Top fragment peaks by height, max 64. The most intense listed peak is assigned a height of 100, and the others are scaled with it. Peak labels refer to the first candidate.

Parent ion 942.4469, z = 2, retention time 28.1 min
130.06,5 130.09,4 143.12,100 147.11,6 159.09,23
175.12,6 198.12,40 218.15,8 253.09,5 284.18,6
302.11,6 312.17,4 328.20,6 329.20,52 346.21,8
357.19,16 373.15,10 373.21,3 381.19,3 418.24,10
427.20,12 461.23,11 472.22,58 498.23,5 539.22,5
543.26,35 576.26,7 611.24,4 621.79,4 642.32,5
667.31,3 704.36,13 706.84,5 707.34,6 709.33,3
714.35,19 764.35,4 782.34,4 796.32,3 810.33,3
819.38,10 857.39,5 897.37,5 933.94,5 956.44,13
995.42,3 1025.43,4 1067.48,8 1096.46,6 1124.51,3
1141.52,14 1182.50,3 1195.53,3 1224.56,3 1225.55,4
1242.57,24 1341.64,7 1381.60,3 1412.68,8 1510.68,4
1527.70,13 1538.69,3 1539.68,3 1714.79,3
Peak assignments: 130.09 y1-NH3; 143.12 a1; 147.11 y1; 159.09 Imm-W; 218.15 y2; 253.09 internal HD; 302.11 internal WD; 328.20 y3-H2O; 329.20 a2; 346.21 y3; 357.19 b2; 373.15 internal WDA; 381.19 internal HDK; 461.23 y4; 472.22 b3; 543.26 b4; 576.26 y5; 621.79 y11^2+; 642.32 b5; 704.36 y6; 706.84 y13^2+; 707.34 y13^2+ iso1; 819.38 y7; 857.39 y15^2+; 933.94 parent-NH3^2+; 956.44 y8; 1067.48 y9-NH3; 1141.52 y10; 1224.56 y11-H2O; 1225.55 y11-NH3; 1242.57 y11; 1341.64 y12; 1412.68 y13; 1510.68 y14-NH3; 1527.70 y14; 1538.69 b13; 1539.68 b13 iso1
Candidates, best first:
  (cam)-LWDAVTGQHDKDDQAK (confidence 0.85)
PTMs: carbamidomethylation on the N-terminus
Chemical formula: C80H122N24O29
Precursor mass error: -0.9 ppm
Matched intensity: 75%
Cleavages seen: 14 of 15
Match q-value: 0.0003
Protein: Potassium binding protein Kbp (kbp, P0ADE6)
Protein positions: 14-29
Observed mass: 1882.879 Da

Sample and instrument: Species of origin: Escherichia coli. The enzyme used for digestion was trypsin. The measurements used Q Exactive as the mass spectrometer and HCD for fragmentation.